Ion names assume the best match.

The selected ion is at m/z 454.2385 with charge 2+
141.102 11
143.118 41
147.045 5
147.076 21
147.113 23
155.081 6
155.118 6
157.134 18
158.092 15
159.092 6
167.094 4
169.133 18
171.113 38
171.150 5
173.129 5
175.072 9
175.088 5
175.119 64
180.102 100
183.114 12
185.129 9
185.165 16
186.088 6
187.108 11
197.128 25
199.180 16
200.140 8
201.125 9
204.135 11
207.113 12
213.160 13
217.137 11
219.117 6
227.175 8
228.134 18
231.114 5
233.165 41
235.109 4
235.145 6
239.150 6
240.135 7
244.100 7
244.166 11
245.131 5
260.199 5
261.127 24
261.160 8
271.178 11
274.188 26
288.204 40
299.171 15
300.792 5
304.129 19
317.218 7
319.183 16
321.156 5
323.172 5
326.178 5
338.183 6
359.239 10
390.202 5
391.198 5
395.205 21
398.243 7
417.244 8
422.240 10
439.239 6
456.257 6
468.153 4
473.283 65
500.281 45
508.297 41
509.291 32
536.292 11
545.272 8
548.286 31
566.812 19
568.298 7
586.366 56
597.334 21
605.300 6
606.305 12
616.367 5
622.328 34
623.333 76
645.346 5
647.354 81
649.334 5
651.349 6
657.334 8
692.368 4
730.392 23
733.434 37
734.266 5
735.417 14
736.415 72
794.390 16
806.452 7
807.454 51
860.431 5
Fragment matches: y1-NH3 (158.09), y1 (175.12), b2-CH4SO (197.13), b2 (261.13), y2-NH3 (271.18), y2 (288.20), y3 (417.24), precursor-CH4SO++ (422.24), y4 (548.29), y5 (647.35), y6-CH4SO (730.39), y6 (794.39)
Assignment: LM[Oxidation]VMEIR
Probability: 90%
Next best: none in contention
PTMs: oxidation on M2
Elemental formula: C38H70N10O11S2
Calculated mass: 906.4667 Da
Share of listed intensity explained: 20%
Bond coverage: 6 of 6
Order taken from the database: none

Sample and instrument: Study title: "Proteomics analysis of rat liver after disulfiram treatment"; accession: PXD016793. The sample derives from Rattus norvegicus. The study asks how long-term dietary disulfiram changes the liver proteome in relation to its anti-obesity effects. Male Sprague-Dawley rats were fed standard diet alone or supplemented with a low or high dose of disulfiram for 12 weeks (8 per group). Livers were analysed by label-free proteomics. Experimental condition: strain: Sprague-Dawley; material: liver; treatment: disulfiram; dose: 100 mg/kg body weight; medium: standard diet; time: 12 weeks. Proteins were cut into peptides with trypsin. The mass spectrometer used was Q Exactive, with HCD as the fragmentation method.